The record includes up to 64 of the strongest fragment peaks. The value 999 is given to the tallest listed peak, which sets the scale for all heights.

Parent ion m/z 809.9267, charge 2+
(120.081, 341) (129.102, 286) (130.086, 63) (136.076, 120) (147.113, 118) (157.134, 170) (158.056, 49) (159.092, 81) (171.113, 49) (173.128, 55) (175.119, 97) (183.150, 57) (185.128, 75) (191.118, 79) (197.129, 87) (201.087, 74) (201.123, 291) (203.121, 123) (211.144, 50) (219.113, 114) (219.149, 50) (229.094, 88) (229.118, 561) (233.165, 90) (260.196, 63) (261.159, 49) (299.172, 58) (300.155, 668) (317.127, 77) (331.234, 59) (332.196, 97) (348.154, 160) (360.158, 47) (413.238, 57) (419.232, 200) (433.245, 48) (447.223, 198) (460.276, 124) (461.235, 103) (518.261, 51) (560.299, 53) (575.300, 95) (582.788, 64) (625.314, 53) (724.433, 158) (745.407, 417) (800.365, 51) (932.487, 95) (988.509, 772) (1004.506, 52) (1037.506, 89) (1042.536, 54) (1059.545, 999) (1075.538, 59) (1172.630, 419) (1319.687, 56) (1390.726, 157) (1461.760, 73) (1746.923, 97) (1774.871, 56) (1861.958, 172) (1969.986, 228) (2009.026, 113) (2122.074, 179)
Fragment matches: 147.11 [y1] | 260.20 [y2] | 331.23 [y3] | 460.28 [y4] | 575.30 [y5] | 745.41 [y7] | 988.51 [y9] | 1059.55 [y10] | 1172.63 [y11] | 1319.69 [y12] | 1390.73 [y13] | 229.12 [b2] | 300.16 [b3] | 447.22 [b4] | 129.10 [y1-H2O] | 130.09 [y1-NH3] | 201.12 [a2] | 419.23 [a4] | 157.13 [IA-CO internal] | 171.11 [GL internal] | 185.13 [IA internal] | 191.12 [AF-CO internal] | 201.09 [EA internal] | 219.11 [AF internal] | 233.17 [FI-CO internal] | 261.16 [FI internal] | 332.20 [AFI internal] | 348.15 [EAF internal] | 461.24 [EAFI internal] | 120.08 [Imm-F] | 159.09 [Imm-W]
Potential peptides:
  VEAFIAGWGLDEALK: confident, 99%
Mods: none
Molecular formula: C76H115N17O22
Intensity explained: 72%
Cleavages seen: 11 of 14
Protein match: phosphoenolpyruvate mutase (NEMVEDRAFT_v1g189422, A7SG07)
Organism: Nematostella vectensis
Order not shown by the fragments: V1-E2, G7-W8, G9-L10

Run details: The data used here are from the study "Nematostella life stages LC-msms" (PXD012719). Organism of origin: Nematostella vectensis. Digested with trypsin. Recorded on Q Exactive. These are deconvoluted peaks, so an ion of higher charge, the precursor included, can appear at its 1+ m/z.